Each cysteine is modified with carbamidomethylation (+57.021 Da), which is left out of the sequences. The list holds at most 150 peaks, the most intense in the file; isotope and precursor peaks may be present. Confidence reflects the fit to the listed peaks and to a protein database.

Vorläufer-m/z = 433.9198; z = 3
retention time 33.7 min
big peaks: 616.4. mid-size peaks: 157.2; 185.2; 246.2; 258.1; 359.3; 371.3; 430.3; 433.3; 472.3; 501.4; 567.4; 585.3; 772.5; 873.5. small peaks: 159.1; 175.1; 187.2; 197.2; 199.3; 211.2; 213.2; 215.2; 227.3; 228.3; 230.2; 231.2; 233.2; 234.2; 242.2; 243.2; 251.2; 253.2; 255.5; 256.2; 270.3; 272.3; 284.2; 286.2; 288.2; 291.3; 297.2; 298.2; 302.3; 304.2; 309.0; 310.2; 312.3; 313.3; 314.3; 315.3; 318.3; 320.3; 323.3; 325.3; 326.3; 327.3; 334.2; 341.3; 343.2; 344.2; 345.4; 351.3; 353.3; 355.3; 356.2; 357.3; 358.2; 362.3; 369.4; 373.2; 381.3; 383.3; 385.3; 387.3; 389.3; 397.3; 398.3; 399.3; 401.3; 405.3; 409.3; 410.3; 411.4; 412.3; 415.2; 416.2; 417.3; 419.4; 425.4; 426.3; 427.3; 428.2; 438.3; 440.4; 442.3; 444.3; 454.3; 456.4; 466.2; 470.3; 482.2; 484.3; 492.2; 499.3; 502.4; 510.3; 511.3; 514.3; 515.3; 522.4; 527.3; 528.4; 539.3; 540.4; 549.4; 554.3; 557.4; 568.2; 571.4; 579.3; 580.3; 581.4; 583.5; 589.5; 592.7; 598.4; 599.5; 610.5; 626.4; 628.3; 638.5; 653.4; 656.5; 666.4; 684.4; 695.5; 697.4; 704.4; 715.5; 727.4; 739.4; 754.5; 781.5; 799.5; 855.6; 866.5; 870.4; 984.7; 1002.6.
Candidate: ALLETGVDAALVK (very likely, 90%)
Modifications: none
Monoisotopic mass: 1298.7446 Da
Precursor mass error: -5.4 ppm
Share of listed intensity explained: 42%
Bonds covered: 10 of 12
Ion assignments: 157.2 = a2, 185.2 = b2, 246.2 = y2, 270.3 = a3, 298.2 = b3, 359.3 = y3, 409.3 = b4-H2O, 427.3 = b4, 428.2 = b4 isotope, 430.3 = y4, 501.4 = y5, 502.4 = y5 isotope, 510.3 = b5-H2O, 511.3 = b5-H2O isotope, 567.4 = b6-H2O, 568.2 = b6-H2O isotope, 585.3 = b6, 616.4 = y6, 684.4 = b7, 715.5 = y7, 772.5 = y8, 799.5 = b8, 873.5 = y9, 1002.6 = y10

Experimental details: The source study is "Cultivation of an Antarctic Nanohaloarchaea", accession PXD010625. Recorded for this sample: run type: fraction series; organism: Candidatus Nanohaloarchaeum antarcticus with Halorubrum lacusprofundi (enrichment co-culture); material: cells (whole cell protein extract); extract: SDS-PAGE gel slice, in-gel trypsin digest; fraction: gel slice 52-95 kDa. Proteins were subjected to digestion with trypsin. MS/MS acquired on Orbitrap Fusion Lumos. MS2 resolution: low (0.5 m/z tolerance).